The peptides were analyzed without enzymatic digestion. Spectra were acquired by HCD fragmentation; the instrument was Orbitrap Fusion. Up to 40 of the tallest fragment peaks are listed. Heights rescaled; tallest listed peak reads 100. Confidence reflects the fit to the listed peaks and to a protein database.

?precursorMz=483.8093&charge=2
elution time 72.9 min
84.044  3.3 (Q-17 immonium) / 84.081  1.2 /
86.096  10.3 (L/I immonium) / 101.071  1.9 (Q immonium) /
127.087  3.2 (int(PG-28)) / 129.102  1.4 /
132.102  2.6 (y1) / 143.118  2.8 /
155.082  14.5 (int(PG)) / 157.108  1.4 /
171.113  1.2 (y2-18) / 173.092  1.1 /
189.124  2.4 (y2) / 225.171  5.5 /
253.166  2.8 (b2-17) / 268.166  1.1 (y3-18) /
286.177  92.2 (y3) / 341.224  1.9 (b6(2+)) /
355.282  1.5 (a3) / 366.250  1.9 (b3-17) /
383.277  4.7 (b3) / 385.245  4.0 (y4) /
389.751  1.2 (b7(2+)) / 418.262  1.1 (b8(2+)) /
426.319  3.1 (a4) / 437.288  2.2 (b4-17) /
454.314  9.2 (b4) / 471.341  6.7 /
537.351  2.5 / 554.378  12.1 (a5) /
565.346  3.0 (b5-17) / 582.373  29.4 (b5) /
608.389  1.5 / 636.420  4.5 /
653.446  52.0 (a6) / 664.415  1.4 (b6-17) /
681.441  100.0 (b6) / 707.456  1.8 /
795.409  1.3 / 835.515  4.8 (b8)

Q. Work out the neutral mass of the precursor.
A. 965.604 Da, where the mass equals 2 times (m/z − 1.00728).

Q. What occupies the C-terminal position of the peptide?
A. L/I = leucine or isoleucine.

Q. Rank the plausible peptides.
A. {"RLLAQVPGL": "99%"}

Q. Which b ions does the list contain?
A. b3, b4, b5, b6, b7 and b8.

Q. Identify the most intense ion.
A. The signal at m/z 681.441 corresponds to b6, namely the first 6 residues (RLLAQV), charge 1+.